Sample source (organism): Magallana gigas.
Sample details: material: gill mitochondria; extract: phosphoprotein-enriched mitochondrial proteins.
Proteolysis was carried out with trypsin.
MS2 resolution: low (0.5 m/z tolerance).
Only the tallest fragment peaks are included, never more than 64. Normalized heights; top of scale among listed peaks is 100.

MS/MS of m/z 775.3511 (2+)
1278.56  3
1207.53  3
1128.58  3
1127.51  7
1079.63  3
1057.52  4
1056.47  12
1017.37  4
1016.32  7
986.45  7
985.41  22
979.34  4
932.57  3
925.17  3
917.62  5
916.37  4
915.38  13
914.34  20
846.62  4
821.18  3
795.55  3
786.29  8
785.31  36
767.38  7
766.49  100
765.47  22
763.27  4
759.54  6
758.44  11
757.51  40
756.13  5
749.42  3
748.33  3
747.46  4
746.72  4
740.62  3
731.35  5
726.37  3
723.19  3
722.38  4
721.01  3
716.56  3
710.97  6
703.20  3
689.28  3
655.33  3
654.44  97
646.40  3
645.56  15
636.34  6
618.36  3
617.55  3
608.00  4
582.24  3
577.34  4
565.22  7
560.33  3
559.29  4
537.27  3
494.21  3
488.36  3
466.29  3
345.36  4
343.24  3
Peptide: YGAMAAAEPESEAPR
Estimated confidence: 99%
PTMs: none; Calculated monoisotopic mass: 1548.6879 Da; Share of listed intensity explained: 48%; Observed mass: 1548.688 Da; Order not fixed by the main ion series: Y1-M4, P9-E10, S11-E12, P14-R15
Fragment assignments: 766.49 = precursor-H2O++; 785.31 = y_7+; 985.41 = y_9+; 765.47 = b_8+; 914.34 = y_8+; 915.38 = y_8+ isotope; 1056.47 = y_10+; 786.29 = y_7+ isotope; 986.45 = y_9+ isotope; 1127.51 = y_11+; 565.22 = b_6+; 636.34 = b_7+; 1057.52 = y_10+ isotope; 559.29 = y_5+; 494.21 = b_5+; 1128.58 = y_11+ isotope; 1278.56 = b_13+; 343.24 = y_3+; 537.27 = a_6+; 466.29 = a_5+; 1207.53 = b_12+